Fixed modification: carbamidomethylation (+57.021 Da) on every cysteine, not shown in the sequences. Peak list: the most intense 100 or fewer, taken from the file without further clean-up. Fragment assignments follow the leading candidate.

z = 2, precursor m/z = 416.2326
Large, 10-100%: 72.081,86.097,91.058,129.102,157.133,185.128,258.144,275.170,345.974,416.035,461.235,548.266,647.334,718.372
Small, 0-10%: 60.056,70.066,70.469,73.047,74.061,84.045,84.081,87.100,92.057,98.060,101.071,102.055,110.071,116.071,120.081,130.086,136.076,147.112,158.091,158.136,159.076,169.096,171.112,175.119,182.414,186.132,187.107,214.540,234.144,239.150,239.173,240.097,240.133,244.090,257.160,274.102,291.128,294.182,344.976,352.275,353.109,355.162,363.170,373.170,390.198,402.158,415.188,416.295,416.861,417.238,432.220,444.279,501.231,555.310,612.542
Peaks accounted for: y(1)+ +K at 147.112 | y(2)+ +Q at 275.170 | y(3)+ +D at 390.198 | y(4)+ +A at 461.235 | y(5)+ +S at 548.266 | y(6)+ +V at 647.334 | y(7)+ +A at 718.372 | b(2)+ +LA at 185.128 | y(1)-H2O+ at 129.102 | y(1)-NH3+ at 130.086 | y(2)-H2O+ at 257.160 | y(2)-NH3+ at 258.144 | y(3)-NH3+ at 373.170 | a(2)+ at 157.133 | internal-SA at 159.076 | internal-VS-H2O at 169.096 | internal-AV at 171.112 | internal-VS at 187.107 | internal-DQ at 244.090 | internal-SAD at 274.102 | internal-SADQ at 402.158 | immonium V at 72.081 | immonium Q-NH3 at 84.045 | immonium K-NH3 at 84.081 | immonium L/I at 86.097 | immonium Q at 101.071 | immonium L/I M+1 at 87.100 | a(2)+ M+1 at 158.136 | b(2)+ M+1 at 186.132
Top candidate: LAVSADQK (confidence 0.99)
Mods: none; Elemental formula: C35H62N10O13; Calculated monoisotopic mass: 830.4498 Da; Precursor mass error: +1.0 ppm; Source protein: beta-N-acetylhexosaminidase (Fjoh_2039, A5FIA4); Observed mass: 830.451 Da; Order taken from the database: none

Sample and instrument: Organism(s): Flavobacterium johnsoniae. Recorded for this sample: strain: CJ1827 (streptomycin-resistant derivative of ATCC 17061); material: cell lysate; medium: Casitone Yeast Extract (CYE); extract: anti-GFP co-immunoprecipitation after DSSO cross-linking. The peptides result from digestion with trypsin. The mass spectrometer used for acquisition was Q Exactive Plus. These are deconvoluted peaks, so an ion of higher charge, the precursor included, can appear at its 1+ m/z.